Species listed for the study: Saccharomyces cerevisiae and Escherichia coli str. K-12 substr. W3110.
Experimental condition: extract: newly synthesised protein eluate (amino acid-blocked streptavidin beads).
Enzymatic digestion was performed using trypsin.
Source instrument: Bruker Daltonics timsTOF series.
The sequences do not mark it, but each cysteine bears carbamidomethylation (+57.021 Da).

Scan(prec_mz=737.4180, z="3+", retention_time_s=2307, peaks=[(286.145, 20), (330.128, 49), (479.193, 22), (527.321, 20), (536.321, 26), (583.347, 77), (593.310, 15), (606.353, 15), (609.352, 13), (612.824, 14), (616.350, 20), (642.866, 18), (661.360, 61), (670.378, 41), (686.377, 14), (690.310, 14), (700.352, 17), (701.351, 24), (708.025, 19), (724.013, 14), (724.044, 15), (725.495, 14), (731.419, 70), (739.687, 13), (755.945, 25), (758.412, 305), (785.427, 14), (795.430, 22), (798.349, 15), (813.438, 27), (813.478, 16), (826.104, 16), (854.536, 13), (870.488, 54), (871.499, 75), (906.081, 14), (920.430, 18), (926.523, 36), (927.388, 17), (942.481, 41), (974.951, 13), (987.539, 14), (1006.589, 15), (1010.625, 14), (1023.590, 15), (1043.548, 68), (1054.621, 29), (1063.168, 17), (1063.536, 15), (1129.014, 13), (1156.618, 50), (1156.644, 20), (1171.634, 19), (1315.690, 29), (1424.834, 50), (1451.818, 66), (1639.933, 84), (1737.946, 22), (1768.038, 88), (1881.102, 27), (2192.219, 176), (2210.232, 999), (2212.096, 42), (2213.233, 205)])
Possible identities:
1. EAEIKELLKLGDLPTSGQIR, probability 99%
Calculated monoisotopic mass: 2209.2318 Da
Matched intensity: 61%
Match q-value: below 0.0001
Species: Escherichia coli
Measured neutral mass: 2209.232 Da
Order taken from the database: E1-E3, G11-D12, T15-S16, G17-R20
Ion assignments:
- b3, 330.128
- y12²⁺, 642.866
- y6, 661.360
- b12²⁺, 670.378
- b6, 700.352
- p-H2O³⁺, 731.419
- y14²⁺, 755.945
- y7, 758.412
- b7-H2O, 795.430
- b7, 813.438
- y8, 871.499
- b8, 926.523
- y10, 1043.548
- b9, 1054.621
- y11, 1156.644
- y15, 1639.933
- b16, 1737.946
- y16, 1768.038
- y17, 1881.102
- p, 2210.232